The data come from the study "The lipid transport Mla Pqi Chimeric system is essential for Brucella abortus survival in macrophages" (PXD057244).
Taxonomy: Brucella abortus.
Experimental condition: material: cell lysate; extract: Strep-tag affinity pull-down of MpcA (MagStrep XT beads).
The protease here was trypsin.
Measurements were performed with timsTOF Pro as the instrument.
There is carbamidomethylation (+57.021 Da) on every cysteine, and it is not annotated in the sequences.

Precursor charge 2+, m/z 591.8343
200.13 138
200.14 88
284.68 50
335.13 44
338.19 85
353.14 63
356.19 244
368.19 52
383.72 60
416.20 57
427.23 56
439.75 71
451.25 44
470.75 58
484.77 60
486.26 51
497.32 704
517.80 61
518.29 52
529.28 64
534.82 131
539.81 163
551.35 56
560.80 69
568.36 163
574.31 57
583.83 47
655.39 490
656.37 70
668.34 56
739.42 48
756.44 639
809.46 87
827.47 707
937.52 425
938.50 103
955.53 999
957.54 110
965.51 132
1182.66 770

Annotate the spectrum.
200.14: a2 | 284.68: y5++ | 338.19: b3-H2O | 356.19: b3 | 427.23: b4 | 497.32: y4 | 534.82: y10++ | 568.36: y5 | 655.39: y6 | 668.34: b7-H2O | 739.42: y7-NH3 | 756.44: y7 | 809.46: y8-H2O | 827.47: y8 | 937.52: y9-H2O | 938.50: y9-NH3 | 955.53: y9 | 1182.66: parent

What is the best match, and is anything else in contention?
NIQATSAPKPR (99%)

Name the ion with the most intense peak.
At m/z 955.53 the ion is y9, which denotes the last 9 residues (QATSAPKPR), charge 1+.

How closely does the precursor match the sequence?
Calculated m/z: 591.8331; error: +2.0 ppm.